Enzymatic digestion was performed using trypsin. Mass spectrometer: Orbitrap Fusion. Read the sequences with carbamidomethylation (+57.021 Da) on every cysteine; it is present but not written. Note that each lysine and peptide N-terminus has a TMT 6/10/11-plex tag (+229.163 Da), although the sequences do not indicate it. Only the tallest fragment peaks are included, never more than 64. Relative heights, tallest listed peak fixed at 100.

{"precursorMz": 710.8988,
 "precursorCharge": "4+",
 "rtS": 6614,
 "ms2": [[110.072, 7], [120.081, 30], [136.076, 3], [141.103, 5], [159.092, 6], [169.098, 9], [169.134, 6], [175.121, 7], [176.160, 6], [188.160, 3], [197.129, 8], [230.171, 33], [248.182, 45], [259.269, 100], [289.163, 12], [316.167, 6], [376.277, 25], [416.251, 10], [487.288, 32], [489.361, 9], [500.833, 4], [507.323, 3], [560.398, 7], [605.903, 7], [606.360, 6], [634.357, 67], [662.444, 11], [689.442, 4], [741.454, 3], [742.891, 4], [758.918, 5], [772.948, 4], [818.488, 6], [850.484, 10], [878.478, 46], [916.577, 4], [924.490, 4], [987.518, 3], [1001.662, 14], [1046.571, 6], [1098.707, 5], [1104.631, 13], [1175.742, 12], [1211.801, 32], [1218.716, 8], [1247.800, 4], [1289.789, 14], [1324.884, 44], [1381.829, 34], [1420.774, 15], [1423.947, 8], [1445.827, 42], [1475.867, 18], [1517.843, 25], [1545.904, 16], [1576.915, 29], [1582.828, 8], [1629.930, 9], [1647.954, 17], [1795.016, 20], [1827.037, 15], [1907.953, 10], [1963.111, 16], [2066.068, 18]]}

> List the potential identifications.
WAFPFPAFATWNKEEAIK
Posterior probability: 99%

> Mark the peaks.
b3+ at 634.36, b5+ at 878.48, tag ion at 230.17, b2+ at 487.29, F immonium at 120.08, y9+ at 1576.92, y1+ at 376.28, y11+ at 1795.02, y8+ at 1475.87, y10+ at 1647.95, y13+ at 1963.11, y7+ at 1289.79, y6+ at 1175.74, a5+ at 850.48, b1+ at 416.25, y2+ at 489.36, y10-H2O+ at 1629.93, y3+ at 560.40, b7+ at 1046.57, y5+ at 818.49, W immonium at 159.09, a3+ at 606.36, int. AFP at 316.17, y4+ at 689.44